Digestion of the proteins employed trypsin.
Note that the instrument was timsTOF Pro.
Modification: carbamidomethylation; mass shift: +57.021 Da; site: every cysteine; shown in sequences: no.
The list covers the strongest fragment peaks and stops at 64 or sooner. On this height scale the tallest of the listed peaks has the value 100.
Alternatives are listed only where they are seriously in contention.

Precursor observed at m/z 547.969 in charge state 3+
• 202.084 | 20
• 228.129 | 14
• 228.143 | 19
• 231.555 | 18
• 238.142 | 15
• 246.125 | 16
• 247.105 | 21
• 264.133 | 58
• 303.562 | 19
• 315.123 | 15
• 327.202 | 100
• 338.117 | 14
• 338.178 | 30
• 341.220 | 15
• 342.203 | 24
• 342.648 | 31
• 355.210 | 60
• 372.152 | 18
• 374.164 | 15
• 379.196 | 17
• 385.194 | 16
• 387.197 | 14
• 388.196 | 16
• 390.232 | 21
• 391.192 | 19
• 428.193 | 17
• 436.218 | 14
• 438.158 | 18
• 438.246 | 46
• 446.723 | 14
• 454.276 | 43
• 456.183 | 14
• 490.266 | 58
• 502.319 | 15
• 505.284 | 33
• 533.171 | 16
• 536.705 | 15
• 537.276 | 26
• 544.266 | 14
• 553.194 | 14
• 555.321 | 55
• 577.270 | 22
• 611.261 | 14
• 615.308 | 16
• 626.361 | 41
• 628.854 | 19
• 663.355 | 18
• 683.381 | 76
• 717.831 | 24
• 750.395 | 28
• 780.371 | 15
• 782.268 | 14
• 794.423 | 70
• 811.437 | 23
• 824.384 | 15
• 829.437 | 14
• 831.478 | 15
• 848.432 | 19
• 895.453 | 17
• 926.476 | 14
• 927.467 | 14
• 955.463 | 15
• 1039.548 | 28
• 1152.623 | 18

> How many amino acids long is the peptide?
Its length is 15 residues.

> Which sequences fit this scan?
VVQYLLDQGATVHAK
Probability correct: 99%

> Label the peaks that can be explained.
y3+	355.210
y4+	454.276
y5+	555.321
y6+	626.361
y7+	683.381
y8+	811.437
y9+	926.476
y10+	1039.548
y11+	1152.623
b3+	327.202
b4+	490.266
y3-NH3+	338.178
y8-NH3+	794.423
internal LLD	342.203
internal DQGA	372.152

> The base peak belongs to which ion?
That's b3+ at m/z 327.202, in other words the first 3 residues (VVQ), charge 1+.

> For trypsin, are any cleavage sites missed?
Zero missed sites.

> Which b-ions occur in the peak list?
b3 and b4.